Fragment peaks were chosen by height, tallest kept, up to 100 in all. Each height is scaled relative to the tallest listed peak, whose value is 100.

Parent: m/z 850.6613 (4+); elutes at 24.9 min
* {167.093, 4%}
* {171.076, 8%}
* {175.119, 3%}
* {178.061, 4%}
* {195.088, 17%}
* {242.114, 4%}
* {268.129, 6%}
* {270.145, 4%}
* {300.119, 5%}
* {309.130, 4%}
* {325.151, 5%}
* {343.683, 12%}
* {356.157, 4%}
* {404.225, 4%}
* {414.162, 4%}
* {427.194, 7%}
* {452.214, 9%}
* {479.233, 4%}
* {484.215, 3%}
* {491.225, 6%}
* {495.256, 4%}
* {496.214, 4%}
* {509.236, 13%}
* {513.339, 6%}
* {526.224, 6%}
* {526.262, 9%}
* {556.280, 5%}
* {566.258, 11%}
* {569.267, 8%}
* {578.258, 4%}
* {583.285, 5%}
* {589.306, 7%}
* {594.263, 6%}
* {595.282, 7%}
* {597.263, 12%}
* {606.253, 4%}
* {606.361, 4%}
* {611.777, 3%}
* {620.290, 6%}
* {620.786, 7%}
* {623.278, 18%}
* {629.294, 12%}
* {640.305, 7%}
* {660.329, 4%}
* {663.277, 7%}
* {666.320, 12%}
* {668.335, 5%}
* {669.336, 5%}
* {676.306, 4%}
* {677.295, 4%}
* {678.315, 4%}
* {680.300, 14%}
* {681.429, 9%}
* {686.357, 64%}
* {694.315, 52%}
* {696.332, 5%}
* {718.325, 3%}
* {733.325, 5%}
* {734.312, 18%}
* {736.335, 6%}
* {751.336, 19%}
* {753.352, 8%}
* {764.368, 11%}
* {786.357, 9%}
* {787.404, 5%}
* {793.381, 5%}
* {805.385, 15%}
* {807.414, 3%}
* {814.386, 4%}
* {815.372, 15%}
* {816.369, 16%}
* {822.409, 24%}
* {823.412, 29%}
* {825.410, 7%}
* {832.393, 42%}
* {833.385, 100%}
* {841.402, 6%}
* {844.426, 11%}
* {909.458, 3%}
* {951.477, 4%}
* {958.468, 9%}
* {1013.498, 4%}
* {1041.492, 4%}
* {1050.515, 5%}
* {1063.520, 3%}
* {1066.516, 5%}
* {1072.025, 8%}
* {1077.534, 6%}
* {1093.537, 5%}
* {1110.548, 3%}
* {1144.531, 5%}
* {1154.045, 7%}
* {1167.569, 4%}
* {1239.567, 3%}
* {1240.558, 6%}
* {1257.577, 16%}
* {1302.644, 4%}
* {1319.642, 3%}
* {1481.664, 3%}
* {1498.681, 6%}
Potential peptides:
* GHNGLDGLKGQP(ox)GAP(ox)GVKGEP(ox)GAP(ox)GENGTPGQTGAR, outside chance, 25%
Assignments:
a2	167.09
y1	175.12
b2	195.09
int. P(ox)GA	242.11
int. P(ox)GV	270.15
int. GEP(ox)	300.12
b3	309.13
y7(2+)	343.68
int. GQP(ox)G	356.16
y4	404.23
int. P(ox)GEN	414.16
b5	479.23
y6	589.31
b6	594.26
y13-H2O(2+)	620.29
y13-NH3(2+)	620.79
y13(2+)	629.29
y7-NH3	669.34
y7	686.36
b8	764.37
y8	787.40
y9	844.43
b20(2+)	951.48
y10	958.47
y22(2+)	1041.49
b23-NH3(2+)	1063.52
b23(2+)	1072.03
b11	1077.53
y12	1144.53
y13-H2O	1239.57
y13-NH3	1240.56
y13	1257.58
y16-NH3	1481.66
y16	1498.68

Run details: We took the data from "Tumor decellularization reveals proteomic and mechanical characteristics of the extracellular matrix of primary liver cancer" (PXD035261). The analysed material came from Homo sapiens. Digested with trypsin. Peptides were fragmented with HCD and the spectra were recorded on Orbitrap Fusion Lumos.